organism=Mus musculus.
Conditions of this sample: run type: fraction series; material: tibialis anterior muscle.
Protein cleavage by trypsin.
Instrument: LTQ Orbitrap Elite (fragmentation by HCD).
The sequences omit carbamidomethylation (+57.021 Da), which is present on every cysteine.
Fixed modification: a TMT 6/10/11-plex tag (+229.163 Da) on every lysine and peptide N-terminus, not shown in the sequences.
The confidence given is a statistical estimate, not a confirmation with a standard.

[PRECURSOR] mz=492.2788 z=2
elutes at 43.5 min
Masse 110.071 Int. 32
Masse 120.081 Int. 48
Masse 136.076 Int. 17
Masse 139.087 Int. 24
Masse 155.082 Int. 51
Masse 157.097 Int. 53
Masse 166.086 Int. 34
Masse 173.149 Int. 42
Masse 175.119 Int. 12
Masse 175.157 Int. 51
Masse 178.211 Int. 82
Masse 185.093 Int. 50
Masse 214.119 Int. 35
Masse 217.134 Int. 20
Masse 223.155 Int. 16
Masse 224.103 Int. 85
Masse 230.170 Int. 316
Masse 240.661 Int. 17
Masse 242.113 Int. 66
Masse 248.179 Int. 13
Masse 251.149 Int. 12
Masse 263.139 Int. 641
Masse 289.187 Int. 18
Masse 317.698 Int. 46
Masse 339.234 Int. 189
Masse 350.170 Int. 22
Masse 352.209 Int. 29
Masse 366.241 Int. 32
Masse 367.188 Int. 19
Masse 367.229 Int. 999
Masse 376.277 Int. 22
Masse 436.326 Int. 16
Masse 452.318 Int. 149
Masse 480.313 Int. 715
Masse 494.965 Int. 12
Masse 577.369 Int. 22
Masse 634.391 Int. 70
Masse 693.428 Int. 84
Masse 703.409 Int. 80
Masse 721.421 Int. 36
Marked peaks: imm H 110.071 | imm F 120.081 | int(PG) 155.082 | int(SP-CO) 157.097 | y1 166.086 | int(SP) 185.093 | int(PGS-H2O) 224.103 | tag ion 230.170 | int(PGS) 242.113 | y2 263.139 | b4 2+ 317.698 | a1 339.234 | y3 350.170 | b5-H2O 2+ 352.209 | b1 367.229 | a2 452.318 | b2 480.313 | b3 577.369 | b4 634.391 | a5 693.428 | b5-H2O 703.409 | b5 721.421
Peptide call: HIPGSPF - confident
Modifications: only the fixed ones; Formula: C44[13C]4H71N10[15N]O11; Mass error: -0.9 ppm; Matched intensity: 89%; Bonds covered: 6 of 6; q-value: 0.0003; Neutral mass: 982.543 Da; Peptide ends: one end was not made by the enzyme; Order not fixed by the main ion series: none